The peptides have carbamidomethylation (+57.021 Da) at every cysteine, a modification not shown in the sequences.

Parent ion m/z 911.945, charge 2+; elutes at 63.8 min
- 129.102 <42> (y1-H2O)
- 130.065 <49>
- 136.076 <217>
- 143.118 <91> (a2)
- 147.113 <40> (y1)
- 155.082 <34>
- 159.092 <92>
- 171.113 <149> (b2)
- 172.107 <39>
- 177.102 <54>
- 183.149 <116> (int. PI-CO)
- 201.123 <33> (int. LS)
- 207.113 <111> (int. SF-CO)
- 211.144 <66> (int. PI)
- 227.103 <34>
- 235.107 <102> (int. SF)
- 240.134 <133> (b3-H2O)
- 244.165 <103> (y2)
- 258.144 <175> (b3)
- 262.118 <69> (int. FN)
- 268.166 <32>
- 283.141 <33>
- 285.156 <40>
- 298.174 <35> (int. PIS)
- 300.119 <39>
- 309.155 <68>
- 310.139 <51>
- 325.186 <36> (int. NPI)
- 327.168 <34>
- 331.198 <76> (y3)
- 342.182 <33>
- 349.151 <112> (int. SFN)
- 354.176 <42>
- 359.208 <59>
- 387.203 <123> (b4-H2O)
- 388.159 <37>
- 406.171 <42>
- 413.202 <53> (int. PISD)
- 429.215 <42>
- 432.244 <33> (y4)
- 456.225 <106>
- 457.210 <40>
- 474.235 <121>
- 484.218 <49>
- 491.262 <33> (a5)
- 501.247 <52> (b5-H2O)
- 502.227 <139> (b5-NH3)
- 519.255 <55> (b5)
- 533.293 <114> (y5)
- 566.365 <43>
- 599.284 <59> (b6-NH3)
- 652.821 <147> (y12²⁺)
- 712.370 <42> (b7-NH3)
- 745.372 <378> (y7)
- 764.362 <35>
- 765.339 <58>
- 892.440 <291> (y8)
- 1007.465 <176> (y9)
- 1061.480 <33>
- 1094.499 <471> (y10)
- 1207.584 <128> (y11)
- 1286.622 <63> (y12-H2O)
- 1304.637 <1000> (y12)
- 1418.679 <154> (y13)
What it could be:
1. GLSFNPISDFPDTTSPK 99%
PTMs: none; Formula: C82H123N19O28; Explained intensity: 76%; Bonds covered: 14 of 16; Source protein: Kininogen-1 (KNG1, P01042); Observed mass: 1821.875 Da

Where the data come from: Source organism: Homo sapiens. Conditions of this sample: material: serum antibodies; extract: desmoglein affinity-purified (bound) fraction; method: LC-MS/MS, Q Exactive Plus. For these spectra the fragmentation method was HCD.